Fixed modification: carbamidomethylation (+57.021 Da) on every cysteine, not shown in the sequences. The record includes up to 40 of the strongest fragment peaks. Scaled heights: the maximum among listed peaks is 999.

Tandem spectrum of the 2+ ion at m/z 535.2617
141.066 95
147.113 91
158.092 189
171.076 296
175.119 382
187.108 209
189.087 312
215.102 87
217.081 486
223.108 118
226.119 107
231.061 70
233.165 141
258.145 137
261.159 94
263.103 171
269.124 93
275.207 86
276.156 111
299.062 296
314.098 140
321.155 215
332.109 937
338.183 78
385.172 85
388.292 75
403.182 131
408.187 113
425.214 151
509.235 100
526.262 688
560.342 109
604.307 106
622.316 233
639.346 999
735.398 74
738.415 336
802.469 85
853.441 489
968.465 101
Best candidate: TDDVITSYR (prob. 0.99)
PTMs: none
Chemical formula: C45H72N12O18
Precursor mass error: +0.1 ppm
Explained intensity: 72%
Backbone bonds with an ion: 8 of 8
From protein: Pyruvate dehydrogenase E1 component subunit alpha (MMYC01_201181, A0A175WGA1)
Position in protein: 131-139
Organism: Madurella mycetomatis
Observed mass: 1068.509 Da
Annotated peaks: y1-NH3 158.092, y1 175.119, internal-DV-CO 187.108, a2 189.087, internal-DV 215.102, b2 217.081, internal-DD 231.061, b3-H2O 314.098, y2-NH3 321.155, b3 332.109, y2 338.183, y3-NH3 408.187, y3 425.214, y4-NH3 509.235, y4 526.262, y5-NH3 622.316, y5 639.346, y6 738.415, y7 853.441, y8 968.465

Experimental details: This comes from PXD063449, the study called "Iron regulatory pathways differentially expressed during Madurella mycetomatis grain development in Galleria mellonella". Sampled organism(s): Madurella mycetomatis. Proteins were subjected to digestion with trypsin. The measurements used Q Exactive as the mass spectrometer and HCD for fragmentation.